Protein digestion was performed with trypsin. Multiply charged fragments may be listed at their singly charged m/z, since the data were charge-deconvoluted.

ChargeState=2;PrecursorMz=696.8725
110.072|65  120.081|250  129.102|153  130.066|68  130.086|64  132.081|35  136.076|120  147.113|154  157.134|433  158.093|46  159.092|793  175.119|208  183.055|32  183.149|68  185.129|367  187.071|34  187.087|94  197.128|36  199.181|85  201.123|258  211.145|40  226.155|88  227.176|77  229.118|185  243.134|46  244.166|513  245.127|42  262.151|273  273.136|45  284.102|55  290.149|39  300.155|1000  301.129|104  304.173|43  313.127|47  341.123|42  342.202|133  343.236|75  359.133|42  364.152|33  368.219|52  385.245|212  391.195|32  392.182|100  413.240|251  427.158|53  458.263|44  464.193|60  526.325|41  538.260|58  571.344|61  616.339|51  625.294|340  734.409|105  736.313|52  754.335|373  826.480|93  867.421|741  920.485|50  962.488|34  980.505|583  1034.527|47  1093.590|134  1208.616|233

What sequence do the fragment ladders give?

Precursor neutral mass is 1391.730 Da (m/z 696.8725, charge state 2+).

y series from the C-terminal end, starting value H2O + H+ (19.018):
y1 175.119: +156.101 = R
y2 262.151: +87.032 = S
y3 391.195: +129.044 = E
y4 538.260: +147.065 = F
y5 625.294: +87.034 = S
y6 754.335: +129.041 = E
y7 867.421: +113.086 = L/I
y8 980.505: +113.084 = L/I
y9 1093.590: +113.085 = L/I
y10 1208.616: +115.026 = D
Final y -> MH+: 184.12 = maybe A + L/I; order not shown

Reading the b ions from the N-terminus, with a proton (1.007) as the start:
b2 185.129: +184.122 = maybe A + L/I; order not shown
b3 300.155: +115.026 = D
b4 413.240: +113.085 = L/I
b5 526.325: +113.085 = L/I

Combined: (184.122 Da)DLLLESFESR. These steps give only the mass of each gap. Mass does not tell L from I, so L stands for either.

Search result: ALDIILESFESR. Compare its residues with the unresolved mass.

Gap 184.122 -> AL (184.121)
Calculated mass 1391.730 Da; observed 1391.730 Da.

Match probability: 99%
Peak labels:
ion	m/z
y1	175.119
y2	262.151
y3	391.195
y4	538.260
y5	625.294
y6	754.335
y7	867.421
y8	980.505
y9	1093.590
y10	1208.616
b2	185.129
b3	300.155
b4	413.240
b5	526.325
y1-NH3	158.093
y2-NH3	245.127
y8-H2O	962.488
a2	157.134
a4	385.245
int(II-CO)	199.181
int(LD-CO)	201.123
int(II)	227.176
int(LD)	229.118
int(LE)	243.134
int(LDI)	342.202
int(ESF)	364.152
imm. F	120.081